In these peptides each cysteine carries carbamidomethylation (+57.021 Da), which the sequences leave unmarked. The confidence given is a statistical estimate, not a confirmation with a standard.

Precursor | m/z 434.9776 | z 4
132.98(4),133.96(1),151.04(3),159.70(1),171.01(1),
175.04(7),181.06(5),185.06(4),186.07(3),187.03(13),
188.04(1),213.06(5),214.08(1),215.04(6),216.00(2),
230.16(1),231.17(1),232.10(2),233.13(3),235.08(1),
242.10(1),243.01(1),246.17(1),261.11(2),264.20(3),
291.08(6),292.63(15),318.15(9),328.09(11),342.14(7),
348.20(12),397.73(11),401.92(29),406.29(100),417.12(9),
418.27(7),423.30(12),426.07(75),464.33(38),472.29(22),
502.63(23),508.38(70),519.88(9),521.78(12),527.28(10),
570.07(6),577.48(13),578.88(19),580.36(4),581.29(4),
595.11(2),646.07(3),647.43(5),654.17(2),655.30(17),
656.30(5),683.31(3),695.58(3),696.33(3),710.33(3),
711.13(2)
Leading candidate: DVK(+4.03)PHNVMIDHEHR(+6.02) [very high]
Mass error: -0.5 ppm
Matched intensity: 52%
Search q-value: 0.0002
Peaks accounted for: 181.06: y1 | 187.03: a2 | 215.04: b2 | 292.63: y4++ | 318.15: y2 | 348.20: b6++ or y8+++ | 397.73: b7++ | 426.07: y10-H2O+++ or b4-H2O | 464.33: y11+++ | 472.29: y7++ | 508.38: y12+++ | 519.88: b9++ or b13+++ | 521.78: y8++ | 577.48: b10++ | 578.88: y9++ | 646.07: b11++ | 647.43: y10++ | 710.33: b12++

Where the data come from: The sample is from Homo sapiens. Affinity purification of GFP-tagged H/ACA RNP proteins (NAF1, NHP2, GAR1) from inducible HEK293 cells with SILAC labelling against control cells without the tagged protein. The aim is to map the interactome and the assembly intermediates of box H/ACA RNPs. Sample details: strain: Flp-In T-REx 293; material: cells; time: 3 h induction. Protein cleavage by trypsin. Instrument of acquisition: LTQ Orbitrap Elite. Fragment tolerance: 0.5 m/z.